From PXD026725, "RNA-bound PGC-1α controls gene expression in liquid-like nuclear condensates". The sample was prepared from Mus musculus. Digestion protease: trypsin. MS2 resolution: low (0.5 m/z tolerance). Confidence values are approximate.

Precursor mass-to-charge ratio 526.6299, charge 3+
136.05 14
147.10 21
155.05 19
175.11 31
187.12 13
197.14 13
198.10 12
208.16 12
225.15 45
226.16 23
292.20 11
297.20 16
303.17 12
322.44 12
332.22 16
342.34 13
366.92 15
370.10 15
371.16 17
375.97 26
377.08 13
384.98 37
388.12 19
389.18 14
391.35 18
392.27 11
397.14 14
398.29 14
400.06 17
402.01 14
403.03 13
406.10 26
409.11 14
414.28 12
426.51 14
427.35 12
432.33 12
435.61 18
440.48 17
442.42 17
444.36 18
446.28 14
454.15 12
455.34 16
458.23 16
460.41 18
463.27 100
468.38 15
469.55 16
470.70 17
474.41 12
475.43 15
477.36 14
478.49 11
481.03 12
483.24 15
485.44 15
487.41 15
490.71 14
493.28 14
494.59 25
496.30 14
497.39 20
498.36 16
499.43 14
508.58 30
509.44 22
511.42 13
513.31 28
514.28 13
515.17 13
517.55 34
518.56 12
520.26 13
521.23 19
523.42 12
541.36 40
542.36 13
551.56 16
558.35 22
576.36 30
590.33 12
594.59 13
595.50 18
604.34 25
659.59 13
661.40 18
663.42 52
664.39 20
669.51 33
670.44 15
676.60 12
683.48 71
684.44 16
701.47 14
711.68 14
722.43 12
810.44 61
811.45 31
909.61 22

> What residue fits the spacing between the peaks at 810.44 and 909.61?
The residue matching the gap of 99.17 is valine (V), residue mass 99.07.

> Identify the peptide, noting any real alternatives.
1. RPTSVKVFSGKSER - 0.99

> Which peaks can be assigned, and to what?
175.11  y1
576.36  y5
663.42  y6
810.44  y7
909.61  y8
455.34  y8^2
711.68  y13^2
541.36  b5
669.51  b6
384.98  b7^2
594.59  b11^2
558.35  y5-H2O
542.36  b5 isotope
664.39  y6 isotope
670.44  b6 isotope
811.45  y7 isotope

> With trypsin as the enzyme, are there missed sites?
Count: 2. Location: after K6 and K11.

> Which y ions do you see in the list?
y1, y5, y6, y7, y8 and y13.